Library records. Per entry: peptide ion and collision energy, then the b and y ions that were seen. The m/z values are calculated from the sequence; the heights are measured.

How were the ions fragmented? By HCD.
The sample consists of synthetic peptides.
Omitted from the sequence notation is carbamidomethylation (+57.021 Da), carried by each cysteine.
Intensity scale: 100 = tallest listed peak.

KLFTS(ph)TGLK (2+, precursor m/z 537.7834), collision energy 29
- 147.113 | 84 <y1>
- 242.186 | 42 <b2>
- 260.197 | 16 <y2>
- 317.218 | 13 <y3>
- 389.255 | 16 <b3>
- 418.266 | 45 <y4>
- 490.302 | 6 <b4>
- 585.264 | 6 <y5>
- 686.312 | 6 <y6>
- 815.370 | 10 <b7>
- 833.380 | 100 <y7>
- 928.454 | 13 <b8>
- 946.465 | 61 <y8>

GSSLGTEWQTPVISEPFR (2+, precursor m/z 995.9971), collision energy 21
- 419.240 | 37 <y3>
- 548.283 | 16 <y4>
- 632.289 | 21 <b7>
- 635.315 | 58 <y5>
- 748.399 | 21 <y6>
- 818.368 | 16 <b8>
- 823.912 | 11 <y14 2+>
- 880.454 | 16 <y15 2+>
- 923.970 | 11 <y16 2+>
- 944.520 | 100 <y8>
- 946.427 | 21 <b9>
- 1045.568 | 58 <y9>
- 1047.474 | 32 <b10>
- 1173.626 | 37 <y10>
- 1243.595 | 5 <b12>
- 1356.679 | 16 <b13>
- 1359.706 | 37 <y11>
- 1488.748 | 11 <y12>
- 1572.754 | 11 <b15>
- 1646.817 | 11 <y14>

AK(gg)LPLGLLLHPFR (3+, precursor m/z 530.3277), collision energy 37
- 175.119 | 21 <y1>
- 278.653 | 12 <y4 2+>
- 314.182 | 15 <b2>
- 322.187 | 5 <y2>
- 335.195 | 5 <y5 2+>
- 391.737 | 4 <y6 2+>
- 419.240 | 100 <y3>
- 427.266 | 24 <b3>
- 448.279 | 3 <y7 2+>
- 476.790 | 16 <y8 2+>
- 533.332 | 13 <y9 2+>
- 556.299 | 76 <y4>
- 581.858 | 64 <y10 2+>
- 638.400 | 14 <y11 2+>
- 669.383 | 75 <y5>
- 694.425 | 17 <b6>
- 782.467 | 57 <y6>
- 807.509 | 11 <b7>
- 895.551 | 16 <y7>
- 952.573 | 90 <y8>
- 1065.657 | 40 <y9>
- 1162.709 | 12 <y10>

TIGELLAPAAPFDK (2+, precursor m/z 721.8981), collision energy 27
- 215.139 | 42 <b2>
- 272.160 | 8 <b3>
- 401.203 | 15 <b4>
- 506.261 | 37 <y4>
- 514.287 | 8 <b5>
- 577.298 | 10 <y5>
- 627.371 | 5 <b6>
- 648.335 | 3 <y6>
- 698.408 | 6 <b7>
- 745.388 | 100 <y7>
- 816.425 | 65 <y8>
- 929.509 | 47 <y9>
- 1042.593 | 26 <y10>
- 1171.636 | 4 <y11>
- 1228.657 | 55 <y12>

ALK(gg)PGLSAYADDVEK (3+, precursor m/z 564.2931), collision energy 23
- 147.113 | 5 <y1>
- 185.128 | 10 <b2>
- 276.155 | 2 <y2>
- 347.716 | 4 <b6 2+>
- 391.232 | 12 <b7 2+>
- 420.193 | 38 <y7 2+>
- 426.751 | 10 <b8 2+>
- 427.266 | 34 <b3>
- 455.711 | 10 <y8 2+>
- 490.251 | 3 <y4>
- 499.227 | 9 <y9 2+>
- 543.801 | 4 <b10 2+>
- 581.341 | 3 <b5>
- 605.278 | 27 <y5>
- 632.806 | 46 <y12 2+>
- 676.315 | 100 <y6>
- 694.425 | 22 <b6>
- 753.875 | 39 <y13 2+>
- 781.457 | 17 <b7>
- 839.378 | 85 <y7>
- 852.494 | 34 <b8>
- 910.415 | 22 <y8>
- 997.447 | 11 <y9>

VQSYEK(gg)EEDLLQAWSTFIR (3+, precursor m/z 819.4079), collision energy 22
- 175.119 | 10 <y1>
- 228.134 | 48 <b2>
- 288.203 | 7 <y2>
- 315.166 | 10 <b3>
- 405.219 | 4 <y6 2+>
- 435.271 | 10 <y3>
- 440.737 | 1 <y7 2+>
- 478.230 | 4 <b4>
- 504.767 | 18 <y8 2+>
- 536.319 | 19 <y4>
- 561.309 | 9 <y9 2+>
- 607.272 | 11 <b5>
- 611.765 | 8 <b9 2+>
- 617.851 | 1 <y10 2+>
- 623.351 | 57 <y5>
- 668.307 | 32 <b10 2+>
- 724.849 | 30 <b11 2+>
- 788.878 | 31 <b12 2+>
- 804.407 | 2 <y13 2+>
- 809.430 | 100 <y6>
- 824.397 | 47 <b13 2+>
- 849.410 | 5 <b6>
- 880.468 | 77 <y7>
- 917.436 | 12 <b14 2+>
- 925.476 | 7 <y14 2+>
- 960.952 | 7 <b15 2+>
- 978.453 | 4 <b7>
- 989.997 | 6 <y15 2+>
- 1008.526 | 65 <y8>
- 1071.529 | 8 <y16 2+>
- 1085.010 | 2 <b17 2+>
- 1107.495 | 6 <b8>
- 1115.045 | 49 <y17 2+>
- 1121.610 | 12 <y9>
- 1141.552 | 2 <b18 2+>
- 1179.074 | 1 <y18 2+>
- 1222.522 | 8 <b9>
- 1234.694 | 1 <y10>
- 1335.606 | 9 <b10>
- 1448.690 | 10 <b11>
- 1576.749 | 2 <b12>

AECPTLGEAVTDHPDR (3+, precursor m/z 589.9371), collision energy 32
- 175.119 | 23 <y1>
- 201.087 | 45 <b2>
- 262.632 | 7 <y4 2+>
- 290.146 | 2 <y2>
- 320.146 | 1 <y5 2+>
- 361.118 | 42 <b3>
- 370.670 | 9 <y6 2+>
- 387.199 | 47 <y3>
- 420.204 | 7 <y7 2+>
- 455.723 | 13 <y8 2+>
- 520.244 | 7 <y9 2+>
- 524.258 | 79 <y4>
- 548.755 | 56 <y10 2+>
- 605.297 | 38 <y11 2+>
- 639.284 | 14 <y5>
- 655.820 | 31 <y12 2+>
- 704.347 | 100 <y13 2+>
- 729.324 | 5 <b7>
- 740.332 | 63 <y6>
- 784.362 | 23 <y14 2+>
- 839.401 | 31 <y7>
- 910.438 | 37 <y8>
- 1039.480 | 13 <y9>
- 1096.502 | 55 <y10>
- 1209.586 | 23 <y11>
- 1310.634 | 9 <y12>